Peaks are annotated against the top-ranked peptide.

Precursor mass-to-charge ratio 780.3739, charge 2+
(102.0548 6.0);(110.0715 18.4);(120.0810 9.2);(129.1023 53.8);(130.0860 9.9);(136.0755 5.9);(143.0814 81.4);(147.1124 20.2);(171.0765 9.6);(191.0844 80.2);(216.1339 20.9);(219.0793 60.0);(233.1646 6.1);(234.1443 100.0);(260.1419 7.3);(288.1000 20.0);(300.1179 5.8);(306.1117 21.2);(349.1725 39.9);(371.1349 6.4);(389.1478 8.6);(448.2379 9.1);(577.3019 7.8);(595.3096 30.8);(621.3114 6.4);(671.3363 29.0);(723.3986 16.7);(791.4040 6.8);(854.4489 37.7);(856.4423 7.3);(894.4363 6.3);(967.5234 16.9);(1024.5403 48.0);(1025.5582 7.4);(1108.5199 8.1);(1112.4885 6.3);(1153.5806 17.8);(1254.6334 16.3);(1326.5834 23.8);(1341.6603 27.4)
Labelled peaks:
102.05 → immonium E
120.08 → immonium F
129.10 → y1-H2O
130.09 → y1-NH3
147.11 → y1
191.08 → a2
216.13 → y2-H2O
219.08 → b2
234.14 → y2
260.14 → MK internal
288.10 → b3-H2O
306.11 → b3
349.17 → y3
389.15 → b4-H2O
448.24 → y4
577.30 → y10^2
595.31 → y5
671.34 → y12^2
723.40 → y6
854.45 → y7
967.52 → y8
1024.54 → y9
1153.58 → y10
1254.63 → y11
1326.58 → b12
1341.66 → y12
Leading candidate: SMSTEGLMKFVDSK - 99%
Mods: none | Theoretical neutral mass: 1558.7371 Da | Matched intensity: 80% | Species: Homo sapiens | Neutral mass: 1558.733 Da | Residues whose order the peaks leave open: S1-M2

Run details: The specimen is from Homo sapiens. Sample details: material: ejaculated spermatozoa. Protease: trypsin. How were the ions fragmented? By HCD.